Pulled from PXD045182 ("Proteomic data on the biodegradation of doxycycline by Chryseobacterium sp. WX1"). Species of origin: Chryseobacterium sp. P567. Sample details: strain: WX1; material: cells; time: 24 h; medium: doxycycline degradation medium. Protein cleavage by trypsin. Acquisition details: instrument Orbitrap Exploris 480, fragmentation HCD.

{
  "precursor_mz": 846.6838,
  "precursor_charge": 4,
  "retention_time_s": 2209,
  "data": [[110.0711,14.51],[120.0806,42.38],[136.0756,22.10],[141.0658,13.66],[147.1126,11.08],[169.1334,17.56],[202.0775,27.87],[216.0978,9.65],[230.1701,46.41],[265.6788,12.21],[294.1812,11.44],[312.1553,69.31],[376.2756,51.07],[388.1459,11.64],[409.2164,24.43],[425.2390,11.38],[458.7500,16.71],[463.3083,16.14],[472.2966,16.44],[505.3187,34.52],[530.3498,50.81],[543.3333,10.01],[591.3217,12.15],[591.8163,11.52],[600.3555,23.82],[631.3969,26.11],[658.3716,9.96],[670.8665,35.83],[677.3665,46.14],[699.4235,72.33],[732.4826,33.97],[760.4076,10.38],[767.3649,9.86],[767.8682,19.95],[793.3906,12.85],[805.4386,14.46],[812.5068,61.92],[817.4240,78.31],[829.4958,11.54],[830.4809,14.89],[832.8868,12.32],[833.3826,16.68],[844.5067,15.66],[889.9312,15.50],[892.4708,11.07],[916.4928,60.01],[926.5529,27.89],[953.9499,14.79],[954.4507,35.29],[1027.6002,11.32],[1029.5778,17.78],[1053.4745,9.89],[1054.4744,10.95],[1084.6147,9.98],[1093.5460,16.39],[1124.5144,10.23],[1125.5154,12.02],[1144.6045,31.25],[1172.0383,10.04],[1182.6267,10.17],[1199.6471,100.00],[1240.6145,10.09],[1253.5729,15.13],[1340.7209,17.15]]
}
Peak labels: 110.0711 immonium H | 120.0806 immonium F | 136.0756 immonium Y | 230.1701 cleaved tag | 265.6788 y3^2 | 376.2756 y1 | 472.2966 y8^2 | 530.3498 y3 | 631.3969 y4 | 767.3649 b13^2 | 832.8868 b14^2 | 833.3826 b14^2 M+1 | 844.5067 y7 | 926.5529 y8-17 | 953.9499 b16^2
Proposed sequence: [+229.1629]-GFTGNEGTFHAGQMIEYGTNVVGGVTPGK[+229.1629] 0.90
Chemical formula: C144[13C]8H233N37[15N]2O46S
Mass error: +1.2 ppm
Share of listed intensity explained: 24%
Backbone bonds with an ion: 8 of 28
Cleavage: one end was not made by the enzyme
Order taken from the database: G1-Q13, I15-E16, Y17-V21, G23-V25, P27-G28